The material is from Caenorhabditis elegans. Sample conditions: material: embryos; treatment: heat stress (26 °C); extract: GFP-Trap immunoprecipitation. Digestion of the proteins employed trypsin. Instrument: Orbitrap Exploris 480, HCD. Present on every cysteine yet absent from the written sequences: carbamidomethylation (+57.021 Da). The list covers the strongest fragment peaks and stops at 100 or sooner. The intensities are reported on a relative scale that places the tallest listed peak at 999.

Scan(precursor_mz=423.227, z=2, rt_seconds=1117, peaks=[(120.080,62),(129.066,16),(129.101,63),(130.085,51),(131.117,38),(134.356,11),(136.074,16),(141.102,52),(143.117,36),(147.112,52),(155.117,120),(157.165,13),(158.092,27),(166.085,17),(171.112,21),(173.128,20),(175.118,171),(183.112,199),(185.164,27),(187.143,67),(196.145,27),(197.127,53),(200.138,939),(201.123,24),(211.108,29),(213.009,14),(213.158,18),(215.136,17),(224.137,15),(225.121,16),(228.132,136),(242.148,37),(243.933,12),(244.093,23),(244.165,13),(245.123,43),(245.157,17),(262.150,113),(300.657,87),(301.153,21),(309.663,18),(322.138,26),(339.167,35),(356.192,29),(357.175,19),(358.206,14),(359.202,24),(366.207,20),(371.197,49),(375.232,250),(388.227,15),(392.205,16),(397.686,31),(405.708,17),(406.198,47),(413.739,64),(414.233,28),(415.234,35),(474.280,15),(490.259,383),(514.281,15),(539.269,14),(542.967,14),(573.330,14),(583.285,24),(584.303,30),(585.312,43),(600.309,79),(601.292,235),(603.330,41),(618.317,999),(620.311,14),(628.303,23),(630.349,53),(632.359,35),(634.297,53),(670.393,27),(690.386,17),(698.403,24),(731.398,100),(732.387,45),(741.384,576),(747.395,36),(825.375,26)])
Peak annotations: 175.118 y1 | 262.150 y2 | 375.232 y3 | 490.259 y4 | 618.317 y5 | 309.663 y5^2+ | 731.398 y6 | 366.207 y6^2+ | 228.132 b2 | 356.192 b3 | 584.303 b5 | 158.092 y1-NH3 | 245.123 y2-NH3 | 358.206 y3-NH3 | 600.309 y5-H2O | 601.292 y5-NH3 | 300.657 y5-H2O^2+ | 301.153 y5-NH3^2+ | 211.108 b2-NH3 | 339.167 b3-NH3 | 200.138 a2 | 173.128 internal LS-CO | 183.112 internal LS-H2O | 201.123 internal LS | 242.148 internal LQ | 244.093 internal QD | 357.175 internal LQD
Shortlist:
1. NLQDLSR (99%)
Modified residues: none; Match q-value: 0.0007